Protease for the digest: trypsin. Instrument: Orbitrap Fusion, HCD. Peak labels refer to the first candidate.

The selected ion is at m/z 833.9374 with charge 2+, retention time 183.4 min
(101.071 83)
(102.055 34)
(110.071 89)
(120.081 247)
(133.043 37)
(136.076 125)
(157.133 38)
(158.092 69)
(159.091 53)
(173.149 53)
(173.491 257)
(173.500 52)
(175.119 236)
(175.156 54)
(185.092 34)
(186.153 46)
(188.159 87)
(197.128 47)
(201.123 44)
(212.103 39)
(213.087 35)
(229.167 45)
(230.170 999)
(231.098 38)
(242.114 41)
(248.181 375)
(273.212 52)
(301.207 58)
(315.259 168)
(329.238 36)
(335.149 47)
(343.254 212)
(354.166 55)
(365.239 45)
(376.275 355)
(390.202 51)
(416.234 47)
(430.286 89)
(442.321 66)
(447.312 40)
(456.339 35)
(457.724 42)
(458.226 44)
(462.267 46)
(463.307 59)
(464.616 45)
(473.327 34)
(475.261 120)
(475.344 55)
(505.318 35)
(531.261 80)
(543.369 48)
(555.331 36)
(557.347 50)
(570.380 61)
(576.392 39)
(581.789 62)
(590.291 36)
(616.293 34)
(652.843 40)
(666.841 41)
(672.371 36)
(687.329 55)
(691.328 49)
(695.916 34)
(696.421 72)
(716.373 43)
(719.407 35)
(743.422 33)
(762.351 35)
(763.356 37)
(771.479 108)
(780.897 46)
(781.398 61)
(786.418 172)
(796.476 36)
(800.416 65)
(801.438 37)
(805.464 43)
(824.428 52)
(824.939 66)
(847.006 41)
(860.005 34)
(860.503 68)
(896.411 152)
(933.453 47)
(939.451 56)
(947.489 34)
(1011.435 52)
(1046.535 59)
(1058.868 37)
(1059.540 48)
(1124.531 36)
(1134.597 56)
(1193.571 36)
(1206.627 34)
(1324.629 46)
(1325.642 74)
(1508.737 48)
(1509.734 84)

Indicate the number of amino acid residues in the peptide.
Residues: 13.

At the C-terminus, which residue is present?
Arginine, R.

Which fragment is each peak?
175.12 is y1, 462.27 is y4, 896.41 is y8, 1011.44 is y9, 1124.53 is y10, 1324.63 is y12, 343.25 is b1, 430.29 is b2, 543.37 is b3, 771.48 is b5, 158.09 is y1-NH3, 315.26 is a1, 824.94 is precursor-H2O(2+), 102.06 is imm E, 230.17 is cleaved tag, 1325.64 is y12+i

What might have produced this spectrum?
(tmt)-LSLLDMSSEISSR - strong

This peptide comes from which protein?
Ig-like domain-containing protein (A0A8D2BNP2), residues 3710 to 3722 (not unique: other genes encoding it, 19).

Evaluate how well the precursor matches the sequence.
Error -12.5 ppm vs. calculated m/z 833.9478.

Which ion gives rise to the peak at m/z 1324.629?
At m/z 1324.629 the ion is y12, which denotes the last 12 residues (SLLDMSSEISSR), charge 1+.

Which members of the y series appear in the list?
y1, y4, y8, y9, y10 and y12.